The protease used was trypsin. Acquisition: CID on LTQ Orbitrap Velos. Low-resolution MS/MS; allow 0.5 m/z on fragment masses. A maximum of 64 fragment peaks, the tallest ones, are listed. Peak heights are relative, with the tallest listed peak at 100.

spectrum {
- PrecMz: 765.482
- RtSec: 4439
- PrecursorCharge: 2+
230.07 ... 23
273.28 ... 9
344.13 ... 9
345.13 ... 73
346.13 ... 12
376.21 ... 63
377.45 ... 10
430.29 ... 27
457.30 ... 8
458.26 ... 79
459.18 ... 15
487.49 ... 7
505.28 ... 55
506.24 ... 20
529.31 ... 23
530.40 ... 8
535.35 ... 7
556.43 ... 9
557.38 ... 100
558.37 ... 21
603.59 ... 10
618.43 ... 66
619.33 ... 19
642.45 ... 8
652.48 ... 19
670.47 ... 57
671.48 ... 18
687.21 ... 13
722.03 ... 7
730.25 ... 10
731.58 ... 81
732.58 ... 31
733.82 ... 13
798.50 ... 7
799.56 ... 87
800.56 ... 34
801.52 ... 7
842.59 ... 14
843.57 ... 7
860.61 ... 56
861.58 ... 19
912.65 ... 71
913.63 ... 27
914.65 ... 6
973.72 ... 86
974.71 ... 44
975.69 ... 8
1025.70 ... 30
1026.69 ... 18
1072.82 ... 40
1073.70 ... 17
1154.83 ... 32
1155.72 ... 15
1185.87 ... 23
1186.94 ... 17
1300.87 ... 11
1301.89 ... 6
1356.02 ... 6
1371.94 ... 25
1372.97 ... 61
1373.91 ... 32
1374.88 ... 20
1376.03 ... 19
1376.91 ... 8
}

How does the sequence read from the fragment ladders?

The neutral mass calculated from the precursor m/z 765.482 and charge 2+ is 1528.949 Da.

y series (read from the C-terminus; start 19.018, water plus a proton):
y1 376.21: +357.19 = K(+229.16)
y2 505.28: +129.07 = E
y3 618.43: +113.15 = L/I
y4 731.58: +113.15 = L/I
y5 860.61: +129.03 = E
y6 973.72: +113.11 = L/I
y7 1072.82: +99.10 = V
y8 1185.87: +113.05 = L/I
From the last y ion up to MH+: 344.09 = D with the terminal +229.16

The b ions, taken from the N-terminus, build up from a proton (1.007):
b1 345.13: +344.12 = D with the terminal +229.16
b2 458.26: +113.13 = L/I
b3 557.38: +99.12 = V
b4 670.47: +113.09 = L/I
b5 799.56: +129.09 = E
b6 912.65: +113.09 = L/I
b7 1025.70: +113.05 = L/I
b8 1154.83: +129.13 = E
From the last b ion up to MH+ less water: 357.12 = K(+229.16)

The match is the peptide (tmt)-DLVLELLEK(tmt). Its calculated mass is 1528.948 Da. Caveat: nothing in these steps tells L from I.

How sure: confident, 99%
Fragment matches: b1 (345.13); y1 (376.21); a2 (430.29); b2 (458.26); b2 iso1 (459.18); y2 (505.28); y2 iso1 (506.24); a3 (529.31); b3 (557.38); b3 iso1 (558.37); y3 (618.43); y3 iso1 (619.33); a4 (642.45); b4-H2O (652.48); b4 (670.47); b4 iso1 (671.48); y4 (731.58); y4 iso1 (732.58); b5 (799.56); b5 iso1 (800.56); y5-H2O (842.59); y5 (860.61); y5 iso1 (861.58); b6 (912.65); b6 iso1 (913.63); y6 (973.72); y6 iso1 (974.71); b7 (1025.70); b7 iso1 (1026.69); y7 (1072.82); y7 iso1 (1073.70); b8 (1154.83); b8 iso1 (1155.72); y8 (1185.87); y8 iso1 (1186.94)